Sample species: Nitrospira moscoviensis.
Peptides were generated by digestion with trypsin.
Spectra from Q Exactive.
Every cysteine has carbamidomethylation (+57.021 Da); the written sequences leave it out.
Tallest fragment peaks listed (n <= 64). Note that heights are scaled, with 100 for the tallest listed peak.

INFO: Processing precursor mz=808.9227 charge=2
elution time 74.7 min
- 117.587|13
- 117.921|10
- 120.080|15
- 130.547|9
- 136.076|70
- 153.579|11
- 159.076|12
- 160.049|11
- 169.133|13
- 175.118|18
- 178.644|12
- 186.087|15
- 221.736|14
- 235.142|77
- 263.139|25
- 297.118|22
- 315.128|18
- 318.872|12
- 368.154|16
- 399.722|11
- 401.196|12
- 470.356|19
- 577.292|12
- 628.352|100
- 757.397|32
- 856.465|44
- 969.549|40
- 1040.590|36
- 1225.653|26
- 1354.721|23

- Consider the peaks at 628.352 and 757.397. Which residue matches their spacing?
  The distance between the peaks is 129.045, which fits the residue mass of glutamate (E), 129.043.

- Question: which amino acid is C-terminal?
  Arginine, written R.

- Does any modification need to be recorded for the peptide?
  No.

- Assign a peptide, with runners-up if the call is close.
  #1 YVEGQALVEPGLWR [near certain]

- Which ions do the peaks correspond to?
  175.118 [y1 +R] | 628.352 [y5] | 757.397 [y6 +E] | 856.465 [y7 +V] | 969.549 [y8 +L] | 1040.590 [y9 +A] | 1225.653 [y11 +GQ] | 1354.721 [y12 +E] | 263.139 [b2 +YV] | 235.142 [a2] | 186.087 [int. GQ] | 297.118 [int. EGQ-H2O] | 315.128 [int. EGQ] | 136.076 [imm(Y)]

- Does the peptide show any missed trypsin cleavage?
  No.

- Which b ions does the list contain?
  b2.